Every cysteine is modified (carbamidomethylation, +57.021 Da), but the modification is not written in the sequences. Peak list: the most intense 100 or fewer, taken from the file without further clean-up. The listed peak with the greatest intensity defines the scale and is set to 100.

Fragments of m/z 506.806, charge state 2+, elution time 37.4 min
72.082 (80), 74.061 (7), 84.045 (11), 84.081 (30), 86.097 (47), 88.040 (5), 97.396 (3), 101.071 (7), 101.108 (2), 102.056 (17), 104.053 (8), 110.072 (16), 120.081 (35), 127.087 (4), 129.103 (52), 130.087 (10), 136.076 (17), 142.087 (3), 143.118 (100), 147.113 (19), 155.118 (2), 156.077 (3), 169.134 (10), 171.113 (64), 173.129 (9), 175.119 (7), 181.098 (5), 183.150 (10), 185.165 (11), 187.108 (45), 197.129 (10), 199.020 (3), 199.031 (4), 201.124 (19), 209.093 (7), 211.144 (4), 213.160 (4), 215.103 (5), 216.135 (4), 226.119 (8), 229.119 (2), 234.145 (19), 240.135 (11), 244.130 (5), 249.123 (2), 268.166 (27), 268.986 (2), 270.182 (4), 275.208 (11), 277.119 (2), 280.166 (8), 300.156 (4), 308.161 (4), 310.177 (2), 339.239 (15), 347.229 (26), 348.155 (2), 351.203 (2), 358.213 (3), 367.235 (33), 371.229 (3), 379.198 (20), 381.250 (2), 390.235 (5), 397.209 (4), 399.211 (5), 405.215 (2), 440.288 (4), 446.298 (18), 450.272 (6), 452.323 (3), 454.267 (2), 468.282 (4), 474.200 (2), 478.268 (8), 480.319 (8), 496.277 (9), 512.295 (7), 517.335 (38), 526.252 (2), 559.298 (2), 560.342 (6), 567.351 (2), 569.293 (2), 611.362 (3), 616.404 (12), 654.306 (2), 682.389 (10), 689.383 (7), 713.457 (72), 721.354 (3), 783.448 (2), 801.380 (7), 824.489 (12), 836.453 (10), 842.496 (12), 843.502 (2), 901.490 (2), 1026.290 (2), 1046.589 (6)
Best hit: AVEPVAVISK
Confidence in the match: secure, 99%
Monoisotopic mass: 1011.5964 Da | Intensity explained: 69% | Bonds covered: 8 of 9 | Source protein: Tyrosine phenol-lyase (tpl, A0A0B7GY79) | Position in protein: 18-27 | Observed mass: 1011.597 Da | Order taken from the database: A1-V2
Peak annotations: 147.113 (y1 +K); 234.145 (y2 +S); 347.229 (y3 +I); 446.298 (y4 +V); 517.335 (y5 +A); 616.404 (y6 +V); 713.457 (y7 +P); 842.496 (y8 +E); 171.113 (b2 +AV); 300.156 (b3 +E); 397.209 (b4 +P); 496.277 (b5 +V); 129.103 (y1-H2O); 130.087 (y1-NH3); 216.135 (y2-H2O); 824.489 (y8-H2O); 379.198 (b4-H2O); 478.268 (b5-H2O); 143.118 (a2); 468.282 (a5); 169.134 (int(PV-CO)); 173.129 (int(IS-CO)); 185.165 (int(VI-CO)); 197.129 (int(PV)); 201.124 (int(IS)); 213.160 (int(VI)); 229.119 (int(VE)); 268.166 (int(PVA)); 270.182 (int(VAV)); 367.235 (int(PVAV)); 371.229 (int(AVIS)); 480.319 (int(PVAVI)); 567.351 (int(PVAVIS)); 72.082 (V immonium); 84.045 (E-H2O immonium); 84.081 (K-NH3 immonium); 86.097 (L/I immonium); 101.108 (K immonium); 102.056 (E immonium); 843.502 (y8 isotope)

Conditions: Experimental condition: organism: Treponema phagedenis; material: cell pellet. Enzymatic digestion was performed using trypsin. Instrument | Q Exactive.